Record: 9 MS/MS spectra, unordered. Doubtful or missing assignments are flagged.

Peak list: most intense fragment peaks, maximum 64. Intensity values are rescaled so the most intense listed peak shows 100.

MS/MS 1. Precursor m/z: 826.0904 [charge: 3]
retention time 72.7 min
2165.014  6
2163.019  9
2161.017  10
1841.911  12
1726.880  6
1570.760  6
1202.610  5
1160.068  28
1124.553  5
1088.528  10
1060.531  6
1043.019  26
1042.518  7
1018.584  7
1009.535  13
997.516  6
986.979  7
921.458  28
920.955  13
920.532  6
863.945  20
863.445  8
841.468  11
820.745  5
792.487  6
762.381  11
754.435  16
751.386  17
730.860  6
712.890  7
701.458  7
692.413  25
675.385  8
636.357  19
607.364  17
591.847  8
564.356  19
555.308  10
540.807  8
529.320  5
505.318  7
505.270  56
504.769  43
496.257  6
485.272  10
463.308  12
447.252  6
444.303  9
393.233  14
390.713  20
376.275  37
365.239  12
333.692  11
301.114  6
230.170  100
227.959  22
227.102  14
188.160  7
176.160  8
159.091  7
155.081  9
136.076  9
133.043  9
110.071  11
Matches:
1. (tmt)-ITYFSSC(cam)LSNGPEVQTSK(tmt) (90%)
Modified residues: a TMT 6/10/11-plex tag on the N-terminus, carbamidomethylation on C7 and a TMT 6/10/11-plex tag on K18; Formula: C103[13C]8H176N24[15N]2O35S; Explained intensity: 33%
What each peak is:
  376.275 y1
  463.308 y2
  564.356 y3
  692.413 y4
  920.532 y6
  444.303 b2
  607.364 b3
  754.435 b4
  841.468 b5
  1088.528 b7
  675.385 y4-NH3
  1060.531 a7
  133.043 imm(C(cam))
  136.076 imm(Y)
  230.170 cleaved tag

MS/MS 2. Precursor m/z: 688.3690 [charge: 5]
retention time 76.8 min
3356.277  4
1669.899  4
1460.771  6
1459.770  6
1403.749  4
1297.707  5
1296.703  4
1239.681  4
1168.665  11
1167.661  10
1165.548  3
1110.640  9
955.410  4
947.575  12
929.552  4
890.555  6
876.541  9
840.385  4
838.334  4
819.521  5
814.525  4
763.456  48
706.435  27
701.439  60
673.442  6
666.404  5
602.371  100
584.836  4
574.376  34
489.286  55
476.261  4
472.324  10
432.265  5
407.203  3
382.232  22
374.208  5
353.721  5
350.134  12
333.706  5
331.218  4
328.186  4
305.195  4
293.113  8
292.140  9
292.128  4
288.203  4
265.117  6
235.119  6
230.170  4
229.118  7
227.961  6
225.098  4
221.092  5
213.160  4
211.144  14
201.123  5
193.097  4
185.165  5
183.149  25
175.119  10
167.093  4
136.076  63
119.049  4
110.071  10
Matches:
1. (tmt)-TTGIVLDSGDGVSHTVPIYEGYALPH(cam)AILR (90%)
Modified residues: a TMT 6/10/11-plex tag on the N-terminus and carbamidomethylation on H26; Formula: C152[13C]4H246N39[15N]O47; Explained intensity: 87%; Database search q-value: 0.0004
What each peak is:
  175.119 y1
  288.203 y2
  472.324 y4
  666.404 y5
  333.706 y5++
  763.456 y6
  382.232 y6++
  876.541 y7
  947.575 y8
  1110.640 y9
  1167.661 y10
  1296.703 y11
  1459.770 y12
  1669.899 y14
  331.218 b1
  432.265 b2
  489.286 b3
  602.371 b4
  701.439 b5
  814.525 b6
  929.552 b7
  574.376 a4
  673.442 a5
  183.149 internal PI-CO
  185.165 internal IV-CO
  193.097 internal GY-CO
  201.123 internal TV
  211.144 internal PI
  213.160 internal IV
  221.092 internal GY
  225.098 internal SH
  229.118 internal LD
  265.117 internal YE-CO
  292.128 internal GYA
  292.140 internal PH(cam)
  293.113 internal YE
  328.186 internal VLD
  350.134 internal YEG
  374.208 internal PIY
  476.261 internal ALPH(cam)
  110.071 imm(H)
  136.076 imm(Y)
  230.170 cleaved tag
  1168.665 y10 M+1
  1297.707 y11 M+1
  1460.771 y12 M+1

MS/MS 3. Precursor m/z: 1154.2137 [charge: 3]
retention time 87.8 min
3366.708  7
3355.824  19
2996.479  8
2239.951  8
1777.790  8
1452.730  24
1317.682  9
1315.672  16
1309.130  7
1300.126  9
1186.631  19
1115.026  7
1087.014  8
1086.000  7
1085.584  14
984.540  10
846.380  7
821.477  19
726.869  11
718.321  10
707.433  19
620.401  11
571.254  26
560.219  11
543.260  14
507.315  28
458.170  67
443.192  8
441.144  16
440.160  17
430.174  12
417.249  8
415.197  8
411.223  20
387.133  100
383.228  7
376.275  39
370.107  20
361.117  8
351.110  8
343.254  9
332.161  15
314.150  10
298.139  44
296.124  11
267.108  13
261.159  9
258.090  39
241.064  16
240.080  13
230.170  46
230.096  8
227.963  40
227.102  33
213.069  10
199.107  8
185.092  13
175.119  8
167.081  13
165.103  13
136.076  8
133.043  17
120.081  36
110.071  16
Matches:
1. C(cam)PEALFQPSFLGMEAC(cam)GIHETTYNSIMK(tmt) (99%)
Modified residues: carbamidomethylation on C1, carbamidomethylation on C16 and a TMT 6/10/11-plex tag on K28; Formula: C149[13C]4H235N36[15N]O46S4; Explained intensity: 75%; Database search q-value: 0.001; Source protein: Actin-5C (Act5C, P10987); Organism: Drosophila melanogaster
What each peak is:
  376.275 y1
  507.315 y2
  620.401 y3
  707.433 y4
  821.477 y5
  984.540 y6
  1085.584 y7
  1186.631 y8
  1315.672 y9
  1452.730 y10
  726.869 y10++
  1086.000 y17++
  258.090 b2
  387.133 b3
  458.170 b4
  571.254 b5
  718.321 b6
  846.380 b7
  240.080 b2-H2O
  440.160 b4-H2O
  133.043 a1
  230.096 a2
  430.174 a4
  543.260 a5
  167.081 internal PS-H2O
  185.092 internal PS
  199.107 internal PE-CO
  227.102 internal PE
  261.159 internal LF
  267.108 internal HE
  298.139 internal PEA
  314.150 internal PSF-H2O
  332.161 internal PSF
  361.117 internal EAC(cam)
  411.223 internal PEAL
  110.071 imm(H)
  120.081 imm(F)
  136.076 imm(Y)
  230.170 cleaved tag

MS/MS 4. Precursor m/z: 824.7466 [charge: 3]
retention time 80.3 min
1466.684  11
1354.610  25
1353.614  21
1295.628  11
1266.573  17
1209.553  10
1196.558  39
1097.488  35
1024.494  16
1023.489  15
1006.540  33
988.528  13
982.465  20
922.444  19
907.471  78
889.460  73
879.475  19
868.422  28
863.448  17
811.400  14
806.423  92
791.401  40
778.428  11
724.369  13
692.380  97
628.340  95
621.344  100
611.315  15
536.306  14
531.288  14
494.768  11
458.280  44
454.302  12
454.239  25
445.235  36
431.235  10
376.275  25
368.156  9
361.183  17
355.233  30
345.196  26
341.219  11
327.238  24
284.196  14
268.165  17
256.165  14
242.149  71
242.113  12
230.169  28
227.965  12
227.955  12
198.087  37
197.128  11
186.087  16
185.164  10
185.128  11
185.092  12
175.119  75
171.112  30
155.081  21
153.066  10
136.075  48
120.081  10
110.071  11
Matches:
1. (tmt)-DLYANTVLSGGT(fo)TMYPGIADR (85%)
Modified residues: a TMT 6/10/11-plex tag on the N-terminus and formylation on T12; Formula: C105[13C]4H171N26[15N]O36S; Explained intensity: 69%; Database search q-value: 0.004
What each peak is:
  175.119 y1
  361.183 y3
  531.288 y5
  628.340 y6
  791.401 y7
  922.444 y8
  1023.489 y9
  1209.553 y11
  1266.573 y12
  1353.614 y13
  1466.684 y14
  345.196 b1
  458.280 b2
  621.344 b3
  692.380 b4
  806.423 b5
  907.471 b6
  1006.540 b7
  611.315 y6-NH3
  889.460 b6-H2O
  988.528 b7-H2O
  778.428 a5
  879.475 a6
  155.081 internal PG
  171.112 internal GI
  185.128 internal IA
  186.087 internal AN
  242.149 internal GIA
  268.165 internal PGI
  136.075 imm(Y)
  230.169 cleaved tag
  1024.494 y9 M+1
  1354.610 y13 M+1

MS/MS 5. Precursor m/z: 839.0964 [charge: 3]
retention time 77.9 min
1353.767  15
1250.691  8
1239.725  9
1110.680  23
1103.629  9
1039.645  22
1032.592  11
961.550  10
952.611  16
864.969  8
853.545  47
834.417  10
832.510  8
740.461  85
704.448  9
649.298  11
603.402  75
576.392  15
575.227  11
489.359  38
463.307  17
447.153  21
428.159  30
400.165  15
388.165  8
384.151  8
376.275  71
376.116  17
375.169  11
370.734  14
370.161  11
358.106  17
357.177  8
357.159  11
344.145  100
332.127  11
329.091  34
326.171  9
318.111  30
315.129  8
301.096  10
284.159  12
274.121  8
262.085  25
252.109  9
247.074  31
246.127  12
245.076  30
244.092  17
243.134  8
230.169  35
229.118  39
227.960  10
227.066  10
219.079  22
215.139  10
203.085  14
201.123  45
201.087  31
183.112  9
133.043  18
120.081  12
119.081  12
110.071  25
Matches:
1. VEDMAELTC(cam)LNEASVLHNIK(tmt) (99%)
Modified residues: carbamidomethylation on C9 and a TMT 6/10/11-plex tag on K20; Formula: C104[13C]4H180N27[15N]O36S2; Explained intensity: 78%; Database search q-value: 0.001
What each peak is:
  376.275 y1
  489.359 y2
  603.402 y3
  740.461 y4
  370.734 y4++
  853.545 y5
  952.611 y6
  1039.645 y7
  1110.680 y8
  1239.725 y9
  1353.767 y10
  229.118 b2
  344.145 b3
  201.123 a2
  201.087 internal AE
  203.085 internal MA
  215.139 internal LT
  219.079 internal DM-CO
  227.066 internal ED-H2O
  243.134 internal EL
  244.092 internal NE
  245.076 internal ED
  246.127 internal C(cam)L-CO
  247.074 internal DM
  252.109 internal HN
  262.085 internal TC(cam)
  274.121 internal C(cam)L
  315.129 internal NEA
  318.111 internal DMA
  332.127 internal MAE
  357.159 internal LTC(cam)-H2O
  357.177 internal LNE
  358.106 internal EDM-H2O
  375.169 internal LTC(cam)
  376.116 internal EDM
  388.165 internal C(cam)LN
  447.153 internal EDMA
  110.071 imm(H)
  133.043 imm(C(cam))
  230.169 cleaved tag

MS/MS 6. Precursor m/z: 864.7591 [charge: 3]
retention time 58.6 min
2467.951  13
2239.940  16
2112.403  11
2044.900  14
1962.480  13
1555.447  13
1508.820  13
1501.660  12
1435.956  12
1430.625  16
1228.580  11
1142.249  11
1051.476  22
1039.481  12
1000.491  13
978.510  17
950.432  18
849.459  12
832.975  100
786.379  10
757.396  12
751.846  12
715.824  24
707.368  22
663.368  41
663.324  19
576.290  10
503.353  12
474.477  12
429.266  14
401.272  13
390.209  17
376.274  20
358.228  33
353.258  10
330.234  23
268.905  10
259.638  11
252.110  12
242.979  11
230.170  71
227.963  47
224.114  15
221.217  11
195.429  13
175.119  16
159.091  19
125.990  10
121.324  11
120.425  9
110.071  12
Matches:
1. (tmt)-QAYAVSELAGH(cam)QTSAESWGTGR (75%)
What each peak is:
  175.119 y1
  390.209 y4
  576.290 y5
  663.324 y6
  950.432 y9
  1051.476 y10
  1430.625 y13
  715.824 y13++
  1501.660 y14
  358.228 b1
  429.266 b2
  663.368 b4
  849.459 b6
  978.510 b7
  707.368 b11++
  1000.491 b17-NH3++
  330.234 a1
  401.272 a2
  224.114 internal GH(cam)-CO
  252.110 internal GH(cam)
  110.071 imm(H)
  159.091 imm(W)
  230.170 cleaved tag

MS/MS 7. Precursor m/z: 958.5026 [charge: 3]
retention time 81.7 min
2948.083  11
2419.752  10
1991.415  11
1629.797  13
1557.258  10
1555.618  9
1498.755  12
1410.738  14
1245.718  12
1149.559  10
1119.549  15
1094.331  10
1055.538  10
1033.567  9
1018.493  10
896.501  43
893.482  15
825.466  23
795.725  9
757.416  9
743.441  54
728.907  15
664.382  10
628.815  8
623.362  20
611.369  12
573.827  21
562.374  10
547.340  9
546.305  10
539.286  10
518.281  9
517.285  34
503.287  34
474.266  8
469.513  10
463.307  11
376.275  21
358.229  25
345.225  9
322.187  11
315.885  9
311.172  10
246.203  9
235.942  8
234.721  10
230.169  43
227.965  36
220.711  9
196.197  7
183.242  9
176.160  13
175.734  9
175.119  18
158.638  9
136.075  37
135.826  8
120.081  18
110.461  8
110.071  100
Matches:
1. (tmt)-QPGVVDAHLVMHQLTC(cam)N(deam)GVLEGIR (90%)
Modified residues: a TMT 6/10/11-plex tag on the N-terminus, carbamidomethylation on C16 and deamidation on N17; Formula: C121[13C]4H206N35[15N]O37S2; Explained intensity: 49%
What each peak is:
  175.119 y1
  345.225 y3
  474.266 y4
  743.441 y7
  1018.493 y9
  1119.549 y10
  358.229 b1
  611.369 b4
  825.466 b6
  896.501 b7
  1033.567 b8
  517.285 b8++
  573.827 b9++
  1245.718 b10
  623.362 b10++
  757.416 b12++
  322.187 internal AHL
  539.286 internal PGVVDA
  110.071 imm(H)
  230.169 cleaved tag

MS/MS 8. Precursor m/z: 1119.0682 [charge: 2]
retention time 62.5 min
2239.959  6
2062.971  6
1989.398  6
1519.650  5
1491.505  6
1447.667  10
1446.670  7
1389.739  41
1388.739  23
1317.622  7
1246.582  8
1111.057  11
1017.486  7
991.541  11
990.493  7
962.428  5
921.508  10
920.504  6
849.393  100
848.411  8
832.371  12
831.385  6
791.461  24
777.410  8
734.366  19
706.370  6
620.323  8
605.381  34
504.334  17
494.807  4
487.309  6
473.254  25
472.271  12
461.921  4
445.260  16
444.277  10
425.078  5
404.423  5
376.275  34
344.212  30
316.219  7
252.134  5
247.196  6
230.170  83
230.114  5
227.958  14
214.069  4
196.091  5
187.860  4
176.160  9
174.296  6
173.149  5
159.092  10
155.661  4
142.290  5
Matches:
1. (tmt)-NQ(deam)FNDPATQAEWTQK(tmt) (90%)
Modified residues: a TMT 6/10/11-plex tag on the N-terminus, deamidation on Q2 and a TMT 6/10/11-plex tag on K15; Formula: C93[13C]8H151N23[15N]2O32; Explained intensity: 70%; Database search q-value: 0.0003
What each peak is:
  376.275 y1
  504.334 y2
  605.381 y3
  791.461 y4
  920.504 y5
  991.541 y6
  1388.739 y10
  344.212 b1
  473.254 b2
  620.323 b3
  734.366 b4
  849.393 b5
  1017.486 b7
  1246.582 b9
  1317.622 b10
  1446.670 b11
  487.309 y2-NH3
  831.385 b5-H2O
  832.371 b5-NH3
  316.219 a1
  445.260 a2
  706.370 a4
  230.114 internal TQ
  159.092 imm(W)
  230.170 cleaved tag
  1447.667 b11 M+1

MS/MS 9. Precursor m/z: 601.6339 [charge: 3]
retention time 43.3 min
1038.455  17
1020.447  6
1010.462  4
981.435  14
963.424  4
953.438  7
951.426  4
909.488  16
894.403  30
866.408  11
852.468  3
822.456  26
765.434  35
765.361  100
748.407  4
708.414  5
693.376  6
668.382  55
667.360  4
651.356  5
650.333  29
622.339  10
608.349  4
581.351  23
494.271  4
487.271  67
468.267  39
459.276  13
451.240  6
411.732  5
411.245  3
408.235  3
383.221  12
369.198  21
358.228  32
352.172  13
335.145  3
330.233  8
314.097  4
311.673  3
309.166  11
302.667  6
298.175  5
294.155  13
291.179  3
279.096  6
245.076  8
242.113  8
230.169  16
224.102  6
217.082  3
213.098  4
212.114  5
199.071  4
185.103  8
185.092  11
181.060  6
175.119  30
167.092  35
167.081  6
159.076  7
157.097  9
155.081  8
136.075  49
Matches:
1. (tmt)-QEYDESGPSIVH(cam)R (90%)
Modified residues: a TMT 6/10/11-plex tag on the N-terminus and carbamidomethylation on H12; Formula: C74[13C]4H120N21[15N]O27; Explained intensity: 87%; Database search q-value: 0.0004
What each peak is:
  175.119 y1
  369.198 y2
  185.103 y2++
  468.267 y3
  581.351 y4
  291.179 y4++
  668.382 y5
  765.434 y6
  383.221 y6++
  822.456 y7
  411.732 y7++
  909.488 y8
  358.228 b1
  487.271 b2
  650.333 b3
  765.361 b4
  894.403 b5
  981.435 b6
  1038.455 b7
  352.172 y2-NH3
  451.240 y3-NH3
  651.356 y5-NH3
  748.407 y6-NH3
  963.424 b6-H2O
  1020.447 b7-H2O
  330.233 a1
  459.276 a2
  622.339 a3
  866.408 a5
  953.438 a6
  1010.462 a7
  155.081 internal GP
  157.097 internal PS-CO
  167.081 internal PS-H2O
  185.092 internal PS
  199.071 internal ES-H2O
  217.082 internal ES
  224.102 internal SGP-H2O
  242.113 internal SGP
  245.076 internal DE
  279.096 internal YD
  294.155 internal VH(cam)
  298.175 internal PSI
  494.271 internal SIVH(cam)
  136.075 imm(Y)
  230.169 cleaved tag

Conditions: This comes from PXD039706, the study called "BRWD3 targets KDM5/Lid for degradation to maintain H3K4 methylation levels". The sample derives from Drosophila melanogaster. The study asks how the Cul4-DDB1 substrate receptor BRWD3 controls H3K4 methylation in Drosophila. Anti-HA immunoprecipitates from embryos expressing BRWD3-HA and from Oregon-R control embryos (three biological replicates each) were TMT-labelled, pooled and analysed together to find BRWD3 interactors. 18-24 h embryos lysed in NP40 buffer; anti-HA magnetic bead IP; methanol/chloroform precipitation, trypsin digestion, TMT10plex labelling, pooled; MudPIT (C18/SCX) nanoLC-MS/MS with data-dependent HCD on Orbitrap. Experimental condition: material: embryos; time: 18-24 h after egg laying; extract: anti-HA immunoprecipitation; mixed conditions: BRWD3-HA IP and Oregon-R control IP, 3 replicates each. Proteolysis was carried out with trypsin. Note that the data were acquired on Orbitrap Fusion with HCD fragmentation.